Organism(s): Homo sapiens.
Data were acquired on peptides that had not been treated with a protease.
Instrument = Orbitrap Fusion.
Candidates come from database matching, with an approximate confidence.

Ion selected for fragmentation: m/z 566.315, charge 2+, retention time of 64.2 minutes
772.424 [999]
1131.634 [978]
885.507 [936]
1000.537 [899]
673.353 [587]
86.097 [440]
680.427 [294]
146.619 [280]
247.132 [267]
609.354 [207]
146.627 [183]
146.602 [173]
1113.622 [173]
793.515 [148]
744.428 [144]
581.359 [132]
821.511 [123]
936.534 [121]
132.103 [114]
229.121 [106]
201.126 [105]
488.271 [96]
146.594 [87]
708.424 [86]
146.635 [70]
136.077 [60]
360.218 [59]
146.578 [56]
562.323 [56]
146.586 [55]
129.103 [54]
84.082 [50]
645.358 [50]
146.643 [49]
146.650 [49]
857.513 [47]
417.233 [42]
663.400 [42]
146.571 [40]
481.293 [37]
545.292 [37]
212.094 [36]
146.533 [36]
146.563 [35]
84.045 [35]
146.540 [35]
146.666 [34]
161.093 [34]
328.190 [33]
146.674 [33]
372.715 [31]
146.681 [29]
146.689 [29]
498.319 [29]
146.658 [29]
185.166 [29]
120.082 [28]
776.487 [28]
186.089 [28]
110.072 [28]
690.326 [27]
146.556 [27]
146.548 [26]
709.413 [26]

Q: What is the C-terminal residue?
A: L/I = leucine or isoleucine.

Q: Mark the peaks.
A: 84.045 = imm. Q-NH3 | 86.097 = imm. L/I | 132.103 = y1 | 186.089 = internal GQ | 229.121 = y2-H2O | 247.132 = y2 | 328.190 = internal VLD | 360.218 = y3 | 417.233 = b3 | 481.293 = b5-CH4SO | 488.271 = b4 | 545.292 = b5 | 609.354 = b6-CH4SO | 645.358 = a6 | 673.353 = b6 | 708.424 = b7-CH4SO | 744.428 = a7 | 772.424 = b7 | 821.511 = b8-CH4SO | 857.513 = a8 | 885.507 = b8 | 936.534 = b9-CH4SO | 1000.537 = b9 | 1131.634 = precursor

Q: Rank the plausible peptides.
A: RM[Oxidation]IAGQVLDI, 0.99

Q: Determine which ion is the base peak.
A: What appears at m/z 772.424 is b7, namely the first 7 residues (RMIAGQV), charge 1+.

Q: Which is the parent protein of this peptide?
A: Heterogeneous nuclear ribonucleoproteins C1/C2 (HNRNPC, P07910), residues 73 to 82.

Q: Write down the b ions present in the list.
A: b3, b4, b5, b6, b7, b8 and b9.